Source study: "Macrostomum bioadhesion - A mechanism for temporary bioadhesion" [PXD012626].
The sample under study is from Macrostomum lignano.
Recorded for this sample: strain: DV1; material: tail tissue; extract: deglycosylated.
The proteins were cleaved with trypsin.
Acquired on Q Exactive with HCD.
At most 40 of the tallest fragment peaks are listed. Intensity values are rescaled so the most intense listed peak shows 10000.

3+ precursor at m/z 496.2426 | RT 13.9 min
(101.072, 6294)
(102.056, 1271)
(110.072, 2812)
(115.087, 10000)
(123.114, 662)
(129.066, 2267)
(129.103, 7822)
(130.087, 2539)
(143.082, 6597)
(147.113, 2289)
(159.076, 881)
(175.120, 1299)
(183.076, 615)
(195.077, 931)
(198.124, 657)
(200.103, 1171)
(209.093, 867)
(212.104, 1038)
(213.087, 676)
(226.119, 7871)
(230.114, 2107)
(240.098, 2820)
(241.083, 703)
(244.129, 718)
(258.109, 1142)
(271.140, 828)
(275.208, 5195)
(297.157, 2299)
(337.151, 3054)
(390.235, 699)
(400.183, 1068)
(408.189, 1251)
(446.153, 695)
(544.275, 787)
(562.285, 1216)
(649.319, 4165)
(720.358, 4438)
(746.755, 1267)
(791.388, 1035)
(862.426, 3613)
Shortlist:
1) AAQEPQAAASGDDKK (0.99)
Mods: none | Formula: C60H99N19O25 | Theoretical neutral mass: 1485.7059 Da | Backbone bonds with an ion: 11 of 14 | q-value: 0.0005 | Measured neutral mass: 1485.706 Da | Stretches of unproven order: P5-Q6, G11-D12
Ions assigned:
(101.072, 6294) "imm(Q)"
(102.056, 1271) "imm(E)"
(110.072, 2812) "unassigned"
(115.087, 10000) "a_2"
(123.114, 662) "unassigned"
(129.066, 2267) "unassigned"
(129.103, 7822) "y_1-H2O"
(130.087, 2539) "y_1-NH3"
(143.082, 6597) "b_2"
(147.113, 2289) "y_1"
(159.076, 881) "internal AS"
(175.120, 1299) "unassigned"
(183.076, 615) "unassigned"
(195.077, 931) "unassigned"
(198.124, 657) "internal PQ-CO"
(200.103, 1171) "internal AQ"
(209.093, 867) "unassigned"
(212.104, 1038) "internal AAS-H2O"
(213.087, 676) "unassigned"
(226.119, 7871) "internal PQ"
(230.114, 2107) "internal AAS"
(240.098, 2820) "internal QE-H2O"
(241.083, 703) "unassigned"
(244.129, 718) "y_4-H2O++"
(258.109, 1142) "internal QE"
(271.140, 828) "b_3"
(275.208, 5195) "y_2"
(297.157, 2299) "internal PQA"
(337.151, 3054) "unassigned"
(390.235, 699) "y_3"
(400.183, 1068) "b_4"
(408.189, 1251) "unassigned"
(446.153, 695) "unassigned"
(544.275, 787) "y_11++"
(562.285, 1216) "y_5"
(649.319, 4165) "y_6"
(720.358, 4438) "y_7"
(746.755, 1267) "unassigned"
(791.388, 1035) "y_8"
(862.426, 3613) "y_9"